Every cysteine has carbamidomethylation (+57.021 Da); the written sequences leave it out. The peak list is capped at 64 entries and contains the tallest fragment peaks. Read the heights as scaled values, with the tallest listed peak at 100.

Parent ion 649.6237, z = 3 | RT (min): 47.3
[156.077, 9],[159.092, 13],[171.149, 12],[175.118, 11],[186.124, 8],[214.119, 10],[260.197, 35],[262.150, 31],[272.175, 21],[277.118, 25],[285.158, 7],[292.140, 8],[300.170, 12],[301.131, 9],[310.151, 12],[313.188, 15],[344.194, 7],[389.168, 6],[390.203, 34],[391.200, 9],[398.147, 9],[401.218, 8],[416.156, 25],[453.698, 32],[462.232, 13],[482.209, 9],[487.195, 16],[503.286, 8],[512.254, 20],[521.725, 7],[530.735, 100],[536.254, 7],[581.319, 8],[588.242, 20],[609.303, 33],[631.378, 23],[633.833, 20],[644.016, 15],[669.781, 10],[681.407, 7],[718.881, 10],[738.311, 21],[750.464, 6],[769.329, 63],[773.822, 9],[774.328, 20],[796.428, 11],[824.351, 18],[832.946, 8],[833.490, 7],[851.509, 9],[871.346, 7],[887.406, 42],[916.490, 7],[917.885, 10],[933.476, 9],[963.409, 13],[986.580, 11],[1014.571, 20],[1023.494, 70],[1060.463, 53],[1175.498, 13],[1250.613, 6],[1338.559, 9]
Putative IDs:
- IWTAHYDPGHCFAESR, 99%
PTMs: only the fixed ones
Calculated monoisotopic mass: 1945.8530 Da
Precursor mass error: -1.9 ppm
Bond coverage: 14 of 15
Protein match: Alpha-1,3/1,6-mannosyltransferase ALG2 (ALG2, Q9H553)
Fragment matches: [(175.118, "y1"), (262.150, "y2"), (391.200, "y3"), (462.232, "y4"), (769.329, "y6"), (453.698, "y7++"), (963.409, "y8"), (482.209, "y8++"), (1060.463, "y9"), (530.735, "y9++"), (1175.498, "y10"), (588.242, "y10++"), (738.311, "y12++"), (773.822, "y13++"), (824.351, "y14++"), (300.170, "b2"), (401.218, "b3"), (609.303, "b5"), (887.406, "b7"), (1338.559, "b11"), (669.781, "b11++"), (521.725, "y9-H2O++"), (272.175, "a2"), (581.319, "a5"), (292.140, "int(PGH)"), (301.131, "int(HY)"), (310.151, "int(TAH)"), (416.156, "int(HYD)"), (487.195, "int(AHYD)"), (159.092, "imm(W)")]

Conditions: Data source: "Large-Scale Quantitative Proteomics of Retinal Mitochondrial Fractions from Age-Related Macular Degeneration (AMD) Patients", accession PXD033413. The sample analysed here came from Homo sapiens. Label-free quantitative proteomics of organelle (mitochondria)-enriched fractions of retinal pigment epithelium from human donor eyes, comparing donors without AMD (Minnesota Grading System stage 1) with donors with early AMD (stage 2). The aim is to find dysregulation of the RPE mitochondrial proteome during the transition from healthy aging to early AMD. Experimental condition: material: retinal pigment epithelium, organelle-enriched fraction; clinical group: early AMD (Minnesota Grading System stage 2). Digestion was done with trypsin. The instrument was Orbitrap Fusion Lumos.